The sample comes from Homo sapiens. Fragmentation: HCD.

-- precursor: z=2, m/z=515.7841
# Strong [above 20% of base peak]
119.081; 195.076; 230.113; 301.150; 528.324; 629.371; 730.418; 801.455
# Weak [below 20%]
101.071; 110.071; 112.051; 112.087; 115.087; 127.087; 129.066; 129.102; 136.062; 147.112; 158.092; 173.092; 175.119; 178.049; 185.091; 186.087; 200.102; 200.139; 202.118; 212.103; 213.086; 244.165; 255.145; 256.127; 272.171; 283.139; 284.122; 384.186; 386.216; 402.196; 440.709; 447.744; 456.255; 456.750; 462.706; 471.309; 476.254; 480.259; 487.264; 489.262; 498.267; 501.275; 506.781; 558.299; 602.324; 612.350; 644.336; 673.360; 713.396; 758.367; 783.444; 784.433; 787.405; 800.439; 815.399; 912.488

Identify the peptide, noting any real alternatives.
TQATTGARPK - 99%

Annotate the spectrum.
y1 147.112, y2 244.165, y5 528.324, y6 629.371, y7 730.418, y8 801.455, b2 230.113, b3 301.150, b4 402.196, b8 787.405, y1-H2O 129.102, y6-NH3 612.350, y7-NH3 713.396, y8-H2O 783.444, y8-NH3 784.433, y9-NH3 912.488, y9-H2O++ 456.255, y9-NH3++ 456.750, b2-H2O 212.103, b2-NH3 213.086, b3-H2O 283.139, b3-NH3 284.122, b4-H2O 384.186, a2 202.118, p-H2O++ 506.781, int GA 129.066, int AT 173.092, int QA 200.102, int TGAR 386.216, immonium Q 101.071, immonium R-NH3 112.087

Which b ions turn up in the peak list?
b2, b3, b4 and b8.

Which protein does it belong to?
G-protein coupled receptor-associated sorting protein 2 (GPRASP2, Q96D09), residues 42 to 51.

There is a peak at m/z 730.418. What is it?
mz=730.418; ion=y7; description=the last 7 residues (TTGARPK), charge 1+

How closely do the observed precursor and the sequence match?
Compared with the calculated m/z (515.7856), the error amounts to -3.0 ppm.